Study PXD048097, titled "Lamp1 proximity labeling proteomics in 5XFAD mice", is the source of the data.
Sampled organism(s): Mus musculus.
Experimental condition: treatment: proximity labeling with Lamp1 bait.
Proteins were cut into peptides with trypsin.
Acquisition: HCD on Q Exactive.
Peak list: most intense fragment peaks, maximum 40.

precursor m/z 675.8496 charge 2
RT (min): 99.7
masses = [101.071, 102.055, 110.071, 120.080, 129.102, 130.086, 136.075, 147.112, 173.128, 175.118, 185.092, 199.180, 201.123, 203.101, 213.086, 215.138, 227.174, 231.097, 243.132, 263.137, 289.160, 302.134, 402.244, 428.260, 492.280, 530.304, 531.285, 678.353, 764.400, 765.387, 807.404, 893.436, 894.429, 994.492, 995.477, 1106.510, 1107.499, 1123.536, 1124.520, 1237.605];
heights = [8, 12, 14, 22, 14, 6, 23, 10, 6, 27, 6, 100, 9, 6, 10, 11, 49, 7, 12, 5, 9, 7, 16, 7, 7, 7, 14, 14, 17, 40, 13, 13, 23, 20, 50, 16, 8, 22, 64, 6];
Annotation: y1 = 175.118; y2 = 289.160; y3 = 402.244; y4 = 531.285; y5 = 678.353; y6 = 765.387; y7 = 894.429; y8 = 995.477; y9 = 1124.520; y10 = 1237.605; b2 = 227.174; y9-H2O = 1106.510; y9-NH3 = 1107.499; a2 = 199.180; internal ET-CO = 203.101; internal ET-H2O = 213.086; internal LE-CO = 215.138; internal ET = 231.097; internal LE = 243.132; Imm-E = 102.055; Imm-F = 120.080
Likeliest peptide: LLETESFQ(deam)LNR
Est. probability: 0.98
Mass error: +1.4 ppm; Share of listed intensity explained: 71%; Cleavages seen: 10 of 10; Source protein: Acetyl-CoA carboxylase 1 (Acaca, Q5SWU9); Organism: Mus musculus; Order taken from the database: none